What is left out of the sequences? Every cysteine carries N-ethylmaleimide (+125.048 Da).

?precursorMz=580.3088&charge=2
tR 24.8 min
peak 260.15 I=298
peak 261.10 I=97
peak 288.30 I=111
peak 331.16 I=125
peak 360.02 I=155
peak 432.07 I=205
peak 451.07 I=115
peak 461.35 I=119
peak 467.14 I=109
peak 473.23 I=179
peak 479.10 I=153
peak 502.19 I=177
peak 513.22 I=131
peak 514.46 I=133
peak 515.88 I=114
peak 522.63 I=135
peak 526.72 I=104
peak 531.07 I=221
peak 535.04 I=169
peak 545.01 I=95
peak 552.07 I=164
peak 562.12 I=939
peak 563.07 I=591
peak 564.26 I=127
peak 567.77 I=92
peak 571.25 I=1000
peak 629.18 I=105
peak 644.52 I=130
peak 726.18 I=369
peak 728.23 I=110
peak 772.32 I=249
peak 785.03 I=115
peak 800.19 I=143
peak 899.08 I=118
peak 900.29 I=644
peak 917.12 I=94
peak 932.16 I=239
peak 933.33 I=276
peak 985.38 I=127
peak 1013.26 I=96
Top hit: MQQQIVGDIK, 99%
Modified residues: none
Elemental formula: C49H86N14O16S
Calculated monoisotopic mass: 1158.6067 Da
Precursor mass error: -3.1 ppm
Matched intensity: 40%
Backbone bonds with an ion: 6 of 9
Stretches of unproven order: M1-Q3, G7-D8
Fragment assignments: 260.15 -> y2+, 360.02 -> a3+, 432.07 -> y4+, 513.22 -> y5-H2O+, 515.88 -> b4+, 531.07 -> y5+, 571.25 -> precursor-H2O++, 629.18 -> b5+, 644.52 -> y6+, 728.23 -> b6+, 772.32 -> y7+, 900.29 -> y8+ or b8+, 1013.26 -> b9+

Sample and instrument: Protease: trypsin. Setup: Orbitrap Fusion Lumos, CID. Fragment m/z values are accurate only to about 0.5.